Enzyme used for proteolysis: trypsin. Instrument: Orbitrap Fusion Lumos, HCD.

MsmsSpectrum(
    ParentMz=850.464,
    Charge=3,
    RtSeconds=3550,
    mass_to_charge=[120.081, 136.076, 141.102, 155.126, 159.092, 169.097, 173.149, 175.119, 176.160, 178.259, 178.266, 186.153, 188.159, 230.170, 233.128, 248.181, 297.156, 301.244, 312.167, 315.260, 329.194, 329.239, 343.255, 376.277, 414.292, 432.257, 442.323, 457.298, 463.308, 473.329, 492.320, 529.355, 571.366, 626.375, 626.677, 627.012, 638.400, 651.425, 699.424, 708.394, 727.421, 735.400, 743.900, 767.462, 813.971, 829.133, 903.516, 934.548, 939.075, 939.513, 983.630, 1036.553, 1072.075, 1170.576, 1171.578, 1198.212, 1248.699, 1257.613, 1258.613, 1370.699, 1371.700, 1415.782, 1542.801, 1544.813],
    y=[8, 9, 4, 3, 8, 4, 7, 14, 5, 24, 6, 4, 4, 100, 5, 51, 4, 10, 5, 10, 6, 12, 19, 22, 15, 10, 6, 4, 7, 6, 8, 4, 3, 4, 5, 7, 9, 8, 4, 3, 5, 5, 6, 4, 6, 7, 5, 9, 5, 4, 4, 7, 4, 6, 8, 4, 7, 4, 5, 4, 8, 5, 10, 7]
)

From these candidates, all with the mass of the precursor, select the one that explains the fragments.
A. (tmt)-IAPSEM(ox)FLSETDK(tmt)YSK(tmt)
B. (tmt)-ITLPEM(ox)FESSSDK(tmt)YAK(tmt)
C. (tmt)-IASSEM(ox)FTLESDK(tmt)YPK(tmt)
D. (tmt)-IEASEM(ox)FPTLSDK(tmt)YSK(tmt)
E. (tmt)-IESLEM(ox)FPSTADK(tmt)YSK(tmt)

Answer A: (tmt)-IAPSEM(ox)FLSETDK(tmt)YSK(tmt). Ion types: b and y; matched: 10 for A, 2 for B, 4 for C, 6 for D and 6 for E.

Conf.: high, 99%
Interpreted peaks: [(376.277, "y1"), (463.308, "y2"), (626.375, "y3"), (983.630, "y4"), (492.320, "y4^2+"), (1415.782, "y8"), (708.394, "y8^2+"), (343.255, "b1"), (414.292, "b2"), (727.421, "b5"), (315.260, "a1"), (699.424, "a5"), (829.133, "p-CH4SO^3+"), (120.081, "immonium F"), (136.076, "immonium Y"), (230.170, "intact tag")]